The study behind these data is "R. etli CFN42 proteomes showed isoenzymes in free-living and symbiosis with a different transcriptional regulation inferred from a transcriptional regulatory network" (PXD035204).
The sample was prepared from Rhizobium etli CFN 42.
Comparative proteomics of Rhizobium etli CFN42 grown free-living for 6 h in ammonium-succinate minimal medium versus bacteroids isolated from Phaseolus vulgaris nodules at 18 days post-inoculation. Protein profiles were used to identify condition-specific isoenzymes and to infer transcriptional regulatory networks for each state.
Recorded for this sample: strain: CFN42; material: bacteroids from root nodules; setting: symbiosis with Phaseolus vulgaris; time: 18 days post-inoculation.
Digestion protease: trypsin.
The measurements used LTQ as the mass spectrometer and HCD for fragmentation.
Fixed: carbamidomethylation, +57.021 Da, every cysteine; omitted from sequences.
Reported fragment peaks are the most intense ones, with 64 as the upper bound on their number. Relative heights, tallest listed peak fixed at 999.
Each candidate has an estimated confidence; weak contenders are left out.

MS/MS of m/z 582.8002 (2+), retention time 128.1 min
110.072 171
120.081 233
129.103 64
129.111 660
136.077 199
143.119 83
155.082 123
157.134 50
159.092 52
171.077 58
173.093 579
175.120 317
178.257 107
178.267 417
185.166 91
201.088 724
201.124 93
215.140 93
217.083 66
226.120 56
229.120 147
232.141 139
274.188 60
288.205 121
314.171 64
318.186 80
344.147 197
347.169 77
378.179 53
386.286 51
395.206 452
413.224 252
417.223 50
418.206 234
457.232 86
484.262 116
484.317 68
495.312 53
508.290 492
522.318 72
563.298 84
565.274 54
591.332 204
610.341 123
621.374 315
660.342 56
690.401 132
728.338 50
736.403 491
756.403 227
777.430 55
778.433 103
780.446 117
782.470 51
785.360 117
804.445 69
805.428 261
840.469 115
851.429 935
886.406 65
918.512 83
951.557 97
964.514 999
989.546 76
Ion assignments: 175.120: y1, 232.141: y2, 395.206: y3, 508.290: y4, 621.374: y5, 736.403: y6, 851.429: y7, 964.514: y8, 201.088: b2, 314.171: b3, 378.179: y3-17, 173.093: a2, 201.124: int. LD-28, 229.120: int. LD, 344.147: int. LDD, 457.232: int. LDDL, 136.077: imm. Y
Sequence: AELDDLIYGR, high
Mods: none
Theoretical neutral mass: 1163.5823 Da
Precursor error: +3.1 ppm
Matched intensity: 52%
Cleavages seen: 8 of 9
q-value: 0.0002
Protein: Probable sugar ABC transporter, substrate-binding protein (RHE_CH01555, Q2K9X9)
Species: Rhizobium etli
Observed mass: 1163.586 Da